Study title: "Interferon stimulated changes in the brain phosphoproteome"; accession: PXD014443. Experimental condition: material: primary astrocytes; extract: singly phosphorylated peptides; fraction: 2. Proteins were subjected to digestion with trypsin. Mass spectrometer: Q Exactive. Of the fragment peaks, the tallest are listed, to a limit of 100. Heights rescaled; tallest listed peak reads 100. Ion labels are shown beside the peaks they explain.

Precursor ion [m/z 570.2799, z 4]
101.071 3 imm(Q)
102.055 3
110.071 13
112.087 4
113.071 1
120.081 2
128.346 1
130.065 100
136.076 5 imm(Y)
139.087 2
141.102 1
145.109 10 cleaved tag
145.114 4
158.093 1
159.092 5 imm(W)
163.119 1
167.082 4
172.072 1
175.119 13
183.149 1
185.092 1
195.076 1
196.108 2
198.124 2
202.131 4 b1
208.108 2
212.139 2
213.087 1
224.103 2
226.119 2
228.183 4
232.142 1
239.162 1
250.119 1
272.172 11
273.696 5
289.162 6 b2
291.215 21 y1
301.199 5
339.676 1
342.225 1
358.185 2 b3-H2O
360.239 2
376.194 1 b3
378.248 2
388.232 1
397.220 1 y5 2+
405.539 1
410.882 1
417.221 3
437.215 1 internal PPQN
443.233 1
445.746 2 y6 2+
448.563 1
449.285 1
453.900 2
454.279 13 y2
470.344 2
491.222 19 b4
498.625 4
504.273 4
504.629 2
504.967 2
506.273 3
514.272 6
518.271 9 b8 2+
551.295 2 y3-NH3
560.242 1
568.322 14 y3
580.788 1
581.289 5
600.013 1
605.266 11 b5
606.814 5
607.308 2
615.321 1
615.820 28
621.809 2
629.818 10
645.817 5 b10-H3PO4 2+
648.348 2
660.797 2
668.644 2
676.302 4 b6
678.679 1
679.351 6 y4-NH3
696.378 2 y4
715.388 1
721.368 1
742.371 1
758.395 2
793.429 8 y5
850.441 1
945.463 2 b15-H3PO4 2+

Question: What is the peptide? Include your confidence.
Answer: (itraq4)-GSSDNASK(itraq4)WS(ph)PPQNYK(itraq4) - 98%